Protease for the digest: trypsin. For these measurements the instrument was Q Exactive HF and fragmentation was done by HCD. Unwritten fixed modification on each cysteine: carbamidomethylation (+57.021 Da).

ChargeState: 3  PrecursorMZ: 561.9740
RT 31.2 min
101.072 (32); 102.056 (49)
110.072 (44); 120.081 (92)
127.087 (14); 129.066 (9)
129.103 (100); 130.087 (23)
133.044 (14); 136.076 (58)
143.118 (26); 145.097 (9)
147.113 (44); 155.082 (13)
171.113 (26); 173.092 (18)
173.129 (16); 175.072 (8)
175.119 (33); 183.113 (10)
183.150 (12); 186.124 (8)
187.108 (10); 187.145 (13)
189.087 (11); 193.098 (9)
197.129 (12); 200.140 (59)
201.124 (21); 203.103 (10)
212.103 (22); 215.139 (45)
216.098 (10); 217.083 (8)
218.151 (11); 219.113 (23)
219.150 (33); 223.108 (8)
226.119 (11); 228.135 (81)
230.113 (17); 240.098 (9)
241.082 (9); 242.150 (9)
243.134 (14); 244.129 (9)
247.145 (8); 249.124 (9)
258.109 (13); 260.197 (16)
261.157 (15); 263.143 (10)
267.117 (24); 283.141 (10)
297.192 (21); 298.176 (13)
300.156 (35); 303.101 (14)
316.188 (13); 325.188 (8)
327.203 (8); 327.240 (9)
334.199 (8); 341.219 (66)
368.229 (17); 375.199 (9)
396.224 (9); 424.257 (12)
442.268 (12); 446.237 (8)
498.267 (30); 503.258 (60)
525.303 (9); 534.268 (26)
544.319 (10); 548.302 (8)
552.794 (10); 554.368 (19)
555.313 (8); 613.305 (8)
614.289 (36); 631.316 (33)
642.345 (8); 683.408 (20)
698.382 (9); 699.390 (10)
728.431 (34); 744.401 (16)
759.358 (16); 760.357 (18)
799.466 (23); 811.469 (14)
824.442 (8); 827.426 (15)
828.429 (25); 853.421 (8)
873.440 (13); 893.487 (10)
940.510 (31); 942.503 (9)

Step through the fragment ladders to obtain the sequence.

The precursor at m/z 561.9740 with charge 3+ has a neutral mass of 1682.900 Da.

The y series is read from the C-terminus and starts from water plus a proton (19.018):
y1 147.113: +128.095 = K
y2 261.157: +114.044 = N
y3 375.199: +114.042 = N
y4 446.237: +71.038 = A
y5 503.258: +57.021 = G
y6 631.316: +128.058 = Q
y7 744.401: +113.085 = L/I
y8 873.440: +129.039 = E
Subtracting the last y ion from MH+: 810.47 = a stretch of undetermined residues

Series: b; read from: N-terminus; start: a proton (1.007):
b? 327.240: +326.233 = a stretch of undetermined residues
b? 554.368: +227.128 = possibly A + R, or L/I + N, or Q + V
b? 683.408: +129.040 = E
b? 811.469: +128.061 = Q
b? 940.510: +129.041 = E

So far the sequence reads [326.233 Da][227.128 Da]EQELQGANNK, with masses in place of the unread parts. L = Leu or Ile.

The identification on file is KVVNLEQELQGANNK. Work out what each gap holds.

KVV weighs 326.232, for the gap of 326.233.
NL weighs 227.127, for the gap of 227.128.
Peptide mass: 1682.895 Da (calculated).

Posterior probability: 99%
Peaks accounted for: 101.072 (imm. Q), 102.056 (imm. E), 129.103 (y1-H2O+), 130.087 (y1-NH3+), 147.113 (y1+), 244.129 (y2-NH3+), 261.157 (y2+), 327.240 (b3+), 375.199 (y3+), 424.257 (b4-NH3+), 446.237 (y4+), 503.258 (y5+), 554.368 (b5+), 614.289 (y6-NH3+), 631.316 (y6+), 683.408 (b6+), 744.401 (y7+), 811.469 (b7+), 873.440 (y8+), 940.510 (b8+)
Likely also present: GPGLAPTGVVAGK/2 at m/z 562.33, with 155.082 (b2+), 212.103 (b3+), 325.188 (b4+), 396.224 (b5+), 728.431 (y8+), 799.466 (y9+)